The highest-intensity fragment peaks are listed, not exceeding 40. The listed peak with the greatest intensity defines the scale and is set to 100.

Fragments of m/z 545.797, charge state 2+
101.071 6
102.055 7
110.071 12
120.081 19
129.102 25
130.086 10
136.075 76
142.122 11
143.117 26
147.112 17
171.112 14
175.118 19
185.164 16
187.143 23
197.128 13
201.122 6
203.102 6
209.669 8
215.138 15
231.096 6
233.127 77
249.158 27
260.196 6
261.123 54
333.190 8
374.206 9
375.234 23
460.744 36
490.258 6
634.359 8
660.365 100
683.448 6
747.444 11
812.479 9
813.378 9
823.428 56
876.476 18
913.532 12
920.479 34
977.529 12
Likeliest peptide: VAPYLGDLSR
Posterior probability: 99%
Intensity explained: 63%
Cleavages seen: 6 of 9
Precursor neutral mass: 1089.579 Da
Fragment annotation: 136.075 Imm-Y, 143.117 a2, 171.112 b2, 175.118 y1, 201.122 int. LS, 233.127 int. PY-CO, 261.123 int. PY, 374.206 int. PYL, 375.234 y3, 460.744 y8++, 490.258 y4, 660.365 y6, 823.428 y7, 920.479 y8

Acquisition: Proteins were subjected to digestion with trypsin. Tandem mass spectra were obtained on Q Exactive HF.